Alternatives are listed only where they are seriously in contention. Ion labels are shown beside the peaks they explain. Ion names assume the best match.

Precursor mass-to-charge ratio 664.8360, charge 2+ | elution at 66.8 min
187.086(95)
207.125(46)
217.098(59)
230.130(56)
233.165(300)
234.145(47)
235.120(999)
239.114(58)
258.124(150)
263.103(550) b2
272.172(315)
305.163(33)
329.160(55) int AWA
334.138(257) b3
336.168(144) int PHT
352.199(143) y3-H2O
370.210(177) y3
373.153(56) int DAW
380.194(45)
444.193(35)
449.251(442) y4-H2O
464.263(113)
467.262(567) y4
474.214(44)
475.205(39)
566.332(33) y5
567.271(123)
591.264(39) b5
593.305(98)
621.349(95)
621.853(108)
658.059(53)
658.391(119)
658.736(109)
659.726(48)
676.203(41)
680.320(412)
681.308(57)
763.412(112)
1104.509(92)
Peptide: FDAWAATVPHTI
Chance of being right: 0.99
Not ruled out: -
Elemental formula: C63H89N15O17
Theoretical neutral mass: 1327.6561 Da
Mass error: +1.0 ppm
Intensity explained: 39%
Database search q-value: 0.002
Precursor neutral mass: 1327.657 Da
Stretches of unproven order: F1-D2, W4-A5, A6-T7, H10-I12

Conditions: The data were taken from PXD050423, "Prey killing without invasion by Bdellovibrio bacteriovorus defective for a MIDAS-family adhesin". Recorded for this sample: organism: Escherichia coli prey with Bdellovibrio bacteriovorus predator; strain: B. bacteriovorus HD100 Δbd0875 on E. coli S17-1; material: empty bdelloplasts enriched by Percoll gradient; genotype: predator deletion of bd0875 (MIDAS adhesin). The protease used was trypsin. How were the spectra acquired? On Q Exactive, using HCD.